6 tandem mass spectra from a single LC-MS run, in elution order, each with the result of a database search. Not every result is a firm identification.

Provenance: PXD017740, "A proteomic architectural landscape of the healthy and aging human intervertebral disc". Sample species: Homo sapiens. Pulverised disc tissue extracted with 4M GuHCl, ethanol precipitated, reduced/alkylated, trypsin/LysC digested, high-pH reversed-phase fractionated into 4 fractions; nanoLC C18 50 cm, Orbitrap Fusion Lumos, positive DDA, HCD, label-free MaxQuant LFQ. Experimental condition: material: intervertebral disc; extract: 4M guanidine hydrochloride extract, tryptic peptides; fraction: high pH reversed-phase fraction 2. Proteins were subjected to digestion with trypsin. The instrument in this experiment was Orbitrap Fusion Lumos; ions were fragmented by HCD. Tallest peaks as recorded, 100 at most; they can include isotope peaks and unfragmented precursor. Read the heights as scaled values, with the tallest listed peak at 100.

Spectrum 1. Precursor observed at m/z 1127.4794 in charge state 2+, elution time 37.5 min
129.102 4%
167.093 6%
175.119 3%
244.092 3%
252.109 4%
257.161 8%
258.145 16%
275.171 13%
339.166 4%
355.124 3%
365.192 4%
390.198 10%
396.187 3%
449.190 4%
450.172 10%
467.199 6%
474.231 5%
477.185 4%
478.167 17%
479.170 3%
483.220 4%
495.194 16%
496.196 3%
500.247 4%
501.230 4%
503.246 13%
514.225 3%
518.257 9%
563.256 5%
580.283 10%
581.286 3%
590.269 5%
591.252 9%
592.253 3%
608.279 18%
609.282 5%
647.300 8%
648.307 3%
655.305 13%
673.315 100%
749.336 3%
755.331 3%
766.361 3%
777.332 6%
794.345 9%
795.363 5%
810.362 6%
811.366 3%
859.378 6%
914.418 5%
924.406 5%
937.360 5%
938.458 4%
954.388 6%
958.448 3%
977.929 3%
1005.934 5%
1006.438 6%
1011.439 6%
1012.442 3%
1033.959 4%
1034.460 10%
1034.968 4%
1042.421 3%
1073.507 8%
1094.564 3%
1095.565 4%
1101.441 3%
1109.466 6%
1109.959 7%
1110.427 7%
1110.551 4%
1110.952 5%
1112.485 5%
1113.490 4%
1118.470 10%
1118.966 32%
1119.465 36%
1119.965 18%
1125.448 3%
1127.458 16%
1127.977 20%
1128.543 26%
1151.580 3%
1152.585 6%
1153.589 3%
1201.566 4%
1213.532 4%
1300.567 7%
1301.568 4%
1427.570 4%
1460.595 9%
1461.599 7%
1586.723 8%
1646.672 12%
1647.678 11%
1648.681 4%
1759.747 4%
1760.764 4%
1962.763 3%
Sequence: QDGH(cam)LWC(cam)STTSNYEQDQK
Match probability: 0.75
Measured neutral mass: 2252.944 Da
Peaks accounted for: 275.171 (y2); 390.198 (y3); 518.257 (y4); 647.300 (y5); 810.362 (y6); 924.406 (y7); 1011.439 (y8); 1112.485 (y9); 1213.532 (y10); 1300.567 (y11); 1460.595 (y12); 1646.672 (y13); 1759.747 (y14); 1005.934 (y16²⁺); 244.092 (b2); 495.194 (b4); 608.279 (b5); 954.388 (b7); 129.102 (y1-H2O); 257.161 (y2-H2O); 258.145 (y2-NH3); 500.247 (y4-H2O); 501.230 (y4-NH3); 477.185 (b4-H2O); 478.167 (b4-NH3); 590.269 (b5-H2O); 591.252 (b5-NH3); 777.332 (b6-NH3); 937.360 (b7-NH3); 1125.448 (b9-NH3); 1427.570 (b12-NH3); 1962.763 (b16-NH3); 467.199 (a4); 580.283 (a5); 1118.470 (prec-H2O²⁺); 1118.966 (prec-NH3²⁺); 252.109 (internal GH(cam)); 365.192 (internal GH(cam)L); 479.170 (b4-NH3 13C); 496.196 (b4 13C); 581.286 (a5 13C); 592.253 (b5-NH3 13C); 609.282 (b5 13C); 648.307 (y5 13C); 811.366 (y6 13C); 1006.438 (y16²⁺ 13C); 1012.442 (y8 13C); 1113.490 (y9 13C); 1119.465 (prec-NH3²⁺ 13C); 1119.965 (prec-NH3²⁺ 13C2); 1301.568 (y11 13C); 1461.599 (y12 13C); 1647.678 (y13 13C); 1648.681 (y13 13C2); 1760.764 (y14 13C)

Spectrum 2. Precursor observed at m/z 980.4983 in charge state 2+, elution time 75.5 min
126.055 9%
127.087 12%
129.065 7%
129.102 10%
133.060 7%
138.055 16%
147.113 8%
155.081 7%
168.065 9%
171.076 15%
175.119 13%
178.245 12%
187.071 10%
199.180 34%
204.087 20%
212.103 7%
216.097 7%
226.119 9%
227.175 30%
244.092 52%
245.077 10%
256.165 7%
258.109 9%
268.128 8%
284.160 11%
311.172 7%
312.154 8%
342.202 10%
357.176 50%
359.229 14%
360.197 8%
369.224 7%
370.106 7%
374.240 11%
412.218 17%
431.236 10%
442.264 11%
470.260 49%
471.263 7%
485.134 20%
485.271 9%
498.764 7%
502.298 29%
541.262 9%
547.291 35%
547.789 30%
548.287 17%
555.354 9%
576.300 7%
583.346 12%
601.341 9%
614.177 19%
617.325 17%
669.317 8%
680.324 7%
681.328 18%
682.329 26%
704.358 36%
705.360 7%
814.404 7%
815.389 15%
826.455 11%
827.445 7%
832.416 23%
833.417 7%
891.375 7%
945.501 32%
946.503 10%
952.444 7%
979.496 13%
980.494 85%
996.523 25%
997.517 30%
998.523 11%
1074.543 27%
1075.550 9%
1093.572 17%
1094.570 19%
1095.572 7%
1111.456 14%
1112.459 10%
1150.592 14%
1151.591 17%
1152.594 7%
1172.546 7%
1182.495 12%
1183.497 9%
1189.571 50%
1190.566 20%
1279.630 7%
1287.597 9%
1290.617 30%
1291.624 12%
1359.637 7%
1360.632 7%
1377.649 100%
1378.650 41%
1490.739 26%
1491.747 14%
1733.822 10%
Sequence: IIN(deam)QISTN(deam)EIQSDQNLK
Match probability: 0.98
Cleavages seen: 14 of 16; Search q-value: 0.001; Measured neutral mass: 1958.982 Da; Residues the ladder does not order: N15-L16
Peaks accounted for: 147.113 (y1); 374.240 (y3); 502.298 (y4); 617.325 (y5); 704.358 (y6); 832.416 (y7); 945.501 (y8); 1074.543 (y9); 1189.571 (y10); 1290.617 (y11); 1377.649 (y12); 1490.739 (y13); 1733.822 (y15); 227.175 (b2); 342.202 (b3); 470.260 (b4); 583.346 (b5); 129.102 (y1-H2O); 485.271 (y4-NH3); 814.404 (y7-H2O); 815.389 (y7-NH3); 1172.546 (y10-NH3); 1359.637 (y12-H2O); 680.324 (y12-H2O²⁺); 199.180 (a2); 442.264 (a4); 555.354 (a5); 980.494 (prec²⁺); 216.097 (internal QS); 244.092 (internal N(deam)Q); 245.077 (internal N(deam)E); 357.176 (internal IN(deam)Q); 471.263 (b4 13C); 705.360 (y6 13C); 833.417 (y7 13C); 946.503 (y8 13C); 1075.550 (y9 13C); 1190.566 (y10 13C); 1291.624 (y11 13C); 1360.632 (y12-H2O 13C); 1378.650 (y12 13C); 1491.747 (y13 13C)

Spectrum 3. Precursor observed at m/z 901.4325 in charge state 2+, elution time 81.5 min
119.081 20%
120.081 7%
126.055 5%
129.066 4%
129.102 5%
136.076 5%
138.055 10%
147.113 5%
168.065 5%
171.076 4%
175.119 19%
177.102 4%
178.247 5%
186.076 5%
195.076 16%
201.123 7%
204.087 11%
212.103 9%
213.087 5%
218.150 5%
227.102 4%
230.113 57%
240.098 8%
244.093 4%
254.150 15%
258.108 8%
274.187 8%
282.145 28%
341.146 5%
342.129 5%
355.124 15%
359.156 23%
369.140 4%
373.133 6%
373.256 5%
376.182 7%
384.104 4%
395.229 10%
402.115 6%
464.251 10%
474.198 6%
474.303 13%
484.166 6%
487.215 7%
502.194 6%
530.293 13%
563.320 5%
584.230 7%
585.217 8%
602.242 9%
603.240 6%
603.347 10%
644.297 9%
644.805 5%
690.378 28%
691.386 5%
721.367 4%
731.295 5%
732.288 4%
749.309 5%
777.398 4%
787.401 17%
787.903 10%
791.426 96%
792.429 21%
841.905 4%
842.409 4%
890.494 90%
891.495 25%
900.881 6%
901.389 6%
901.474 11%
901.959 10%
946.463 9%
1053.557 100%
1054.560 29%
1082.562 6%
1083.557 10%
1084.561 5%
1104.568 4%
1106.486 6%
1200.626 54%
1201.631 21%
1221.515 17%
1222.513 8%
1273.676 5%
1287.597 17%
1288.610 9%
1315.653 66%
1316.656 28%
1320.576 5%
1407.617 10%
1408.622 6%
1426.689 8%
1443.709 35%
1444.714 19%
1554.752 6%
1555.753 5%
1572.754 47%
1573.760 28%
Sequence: TQEQDFYVTSETVVR
Match probability: 0.99
Cleavages seen: 13 of 14; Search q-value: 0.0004; Measured neutral mass: 1800.850 Da; Residues the ladder does not order: T1-Q2
Peaks accounted for: 175.119 (y1); 274.187 (y2); 373.256 (y3); 474.303 (y4); 603.347 (y5); 690.378 (y6); 791.426 (y7); 890.494 (y8); 1053.557 (y9); 1200.626 (y10); 1315.653 (y11); 1443.709 (y12); 1572.754 (y13); 230.113 (b2); 359.156 (b3); 487.215 (b4); 602.242 (b5); 749.309 (b6); 1426.689 (y12-NH3); 1554.752 (y13-H2O); 841.905 (y14-H2O²⁺); 212.103 (b2-H2O); 213.087 (b2-NH3); 341.146 (b3-H2O); 342.129 (b3-NH3); 584.230 (b5-H2O); 585.217 (b5-NH3); 731.295 (b6-H2O); 732.288 (b6-NH3); 201.123 (internal VT); 240.098 (internal QE-H2O); 244.093 (internal QD); 258.108 (internal QE); 355.124 (internal EQD-H2O); 373.133 (internal EQD); 120.081 (imm F); 136.076 (imm Y); 603.240 (b5 13C); 691.386 (y6 13C); 792.429 (y7 13C); 842.409 (y14-H2O²⁺ 13C); 891.495 (y8 13C); 1054.560 (y9 13C); 1201.631 (y10 13C); 1316.656 (y11 13C); 1444.714 (y12 13C); 1555.753 (y13-H2O 13C); 1573.760 (y13 13C)

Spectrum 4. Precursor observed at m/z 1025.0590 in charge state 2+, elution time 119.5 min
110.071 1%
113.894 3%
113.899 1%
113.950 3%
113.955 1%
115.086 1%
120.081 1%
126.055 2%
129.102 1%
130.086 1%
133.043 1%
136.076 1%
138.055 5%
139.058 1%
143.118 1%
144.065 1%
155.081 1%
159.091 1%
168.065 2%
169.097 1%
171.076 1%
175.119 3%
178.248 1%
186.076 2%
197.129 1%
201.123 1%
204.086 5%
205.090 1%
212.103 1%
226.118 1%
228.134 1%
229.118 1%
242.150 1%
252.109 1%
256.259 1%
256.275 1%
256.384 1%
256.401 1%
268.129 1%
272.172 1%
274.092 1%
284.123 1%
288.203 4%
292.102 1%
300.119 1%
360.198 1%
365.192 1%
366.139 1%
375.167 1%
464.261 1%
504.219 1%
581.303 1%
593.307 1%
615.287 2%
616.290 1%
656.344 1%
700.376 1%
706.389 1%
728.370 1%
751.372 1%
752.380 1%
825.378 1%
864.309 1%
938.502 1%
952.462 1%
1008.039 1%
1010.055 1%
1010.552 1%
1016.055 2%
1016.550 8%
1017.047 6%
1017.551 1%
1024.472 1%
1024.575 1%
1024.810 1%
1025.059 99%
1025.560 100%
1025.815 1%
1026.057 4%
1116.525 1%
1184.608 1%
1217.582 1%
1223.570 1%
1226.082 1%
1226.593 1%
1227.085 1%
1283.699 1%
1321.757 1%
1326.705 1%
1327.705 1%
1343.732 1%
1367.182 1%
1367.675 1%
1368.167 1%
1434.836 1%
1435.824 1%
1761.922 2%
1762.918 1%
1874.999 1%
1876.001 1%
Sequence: not identified
Measured neutral mass: 2048.103 Da

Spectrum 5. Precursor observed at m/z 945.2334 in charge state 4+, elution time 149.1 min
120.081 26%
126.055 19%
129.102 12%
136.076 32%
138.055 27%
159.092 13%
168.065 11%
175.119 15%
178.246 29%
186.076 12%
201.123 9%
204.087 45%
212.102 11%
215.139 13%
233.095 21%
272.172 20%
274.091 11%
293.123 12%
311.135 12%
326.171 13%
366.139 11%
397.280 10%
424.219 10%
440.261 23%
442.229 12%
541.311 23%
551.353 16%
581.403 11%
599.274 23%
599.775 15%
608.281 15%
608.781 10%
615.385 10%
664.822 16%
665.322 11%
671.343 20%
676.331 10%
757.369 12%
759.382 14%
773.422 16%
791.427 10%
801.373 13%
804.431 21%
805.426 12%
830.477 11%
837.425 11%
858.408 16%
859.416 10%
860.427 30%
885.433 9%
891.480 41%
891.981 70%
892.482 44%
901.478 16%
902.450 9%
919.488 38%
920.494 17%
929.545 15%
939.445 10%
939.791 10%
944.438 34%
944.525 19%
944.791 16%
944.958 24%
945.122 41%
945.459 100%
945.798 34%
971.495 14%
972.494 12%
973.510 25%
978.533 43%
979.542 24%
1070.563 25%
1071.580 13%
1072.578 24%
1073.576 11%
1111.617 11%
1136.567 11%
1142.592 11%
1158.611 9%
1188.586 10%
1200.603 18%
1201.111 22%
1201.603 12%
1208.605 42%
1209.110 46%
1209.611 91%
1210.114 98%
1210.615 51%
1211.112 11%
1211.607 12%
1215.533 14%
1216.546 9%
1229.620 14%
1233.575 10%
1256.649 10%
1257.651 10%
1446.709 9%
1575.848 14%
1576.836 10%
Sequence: ATGVFTTLQPGSSIPPYNTEVTETTIVITW(diox)TPAPR
Match probability: 0.40
Measured neutral mass: 3776.904 Da
Peaks accounted for: 175.119 (y1); 272.172 (y2); 440.261 (y4); 541.311 (y5); 759.382 (y6); 860.427 (y7); 973.510 (y8); 1072.578 (y9); 1209.611 (y21²⁺); 791.427 (b8); 919.488 (b9); 1200.603 (y21-H2O²⁺); 1257.651 (y22-NH3²⁺); 212.102 (b3-H2O); 773.422 (b8-H2O); 901.478 (b9-H2O); 1142.592 (b12-H2O); 1229.620 (b13-H2O); 442.229 (internal PGSSI); 120.081 (imm F); 136.076 (imm Y); 159.092 (imm W); 920.494 (b9 13C); 1073.576 (y9 13C); 1201.111 (y21-H2O²⁺ 13C); 1201.603 (y21-H2O²⁺ 13C2); 1210.114 (y21²⁺ 13C); 1210.615 (y21²⁺ 13C2); 1211.112 (y21²⁺ 13C3)

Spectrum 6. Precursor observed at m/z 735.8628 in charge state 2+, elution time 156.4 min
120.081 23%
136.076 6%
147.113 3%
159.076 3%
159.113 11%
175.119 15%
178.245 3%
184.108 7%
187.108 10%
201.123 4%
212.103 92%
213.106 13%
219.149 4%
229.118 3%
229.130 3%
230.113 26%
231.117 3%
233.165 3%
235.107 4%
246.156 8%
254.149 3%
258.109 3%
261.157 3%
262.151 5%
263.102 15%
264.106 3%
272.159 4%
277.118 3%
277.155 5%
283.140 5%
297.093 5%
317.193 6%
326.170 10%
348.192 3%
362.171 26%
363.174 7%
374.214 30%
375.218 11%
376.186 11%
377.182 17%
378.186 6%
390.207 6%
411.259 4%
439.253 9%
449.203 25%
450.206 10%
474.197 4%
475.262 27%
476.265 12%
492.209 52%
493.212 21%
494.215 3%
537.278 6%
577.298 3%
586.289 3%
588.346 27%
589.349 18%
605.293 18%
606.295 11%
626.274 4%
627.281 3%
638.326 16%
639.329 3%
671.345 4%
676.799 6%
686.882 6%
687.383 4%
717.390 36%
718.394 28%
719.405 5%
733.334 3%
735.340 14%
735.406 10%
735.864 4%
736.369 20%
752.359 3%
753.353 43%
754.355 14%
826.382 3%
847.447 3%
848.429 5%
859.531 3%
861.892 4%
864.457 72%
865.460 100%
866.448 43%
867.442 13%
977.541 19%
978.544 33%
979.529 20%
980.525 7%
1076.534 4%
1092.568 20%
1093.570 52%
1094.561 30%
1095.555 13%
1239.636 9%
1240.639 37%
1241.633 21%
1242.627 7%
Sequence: (carb)-SVFDLIDTFQSR
Match probability: 0.90
Cleavages seen: 10 of 11; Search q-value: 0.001; Measured neutral mass: 1469.711 Da; Residues the ladder does not order: S1-V2
Peaks accounted for: 175.119 (y1); 262.151 (y2); 390.207 (y3); 537.278 (y4); 638.326 (y5); 753.353 (y6); 979.529 (y8); 230.113 (b2); 377.182 (b3); 492.209 (b4); 605.293 (b5); 848.429 (y7-H2O); 1076.534 (y9-H2O); 212.103 (b2-H2O); 474.197 (b4-H2O); 577.298 (a5); 735.864 (prec²⁺); 362.171 (internal VFD); 376.186 (internal FDL); 120.081 (imm F); 213.106 (b2-H2O 13C); 231.117 (b2 13C); 363.174 (internal VFD 13C); 378.186 (b3 13C); 493.212 (b4 13C); 494.215 (b4 13C2); 606.295 (b5 13C); 639.329 (y5 13C); 754.355 (y6 13C); 980.525 (y8 13C)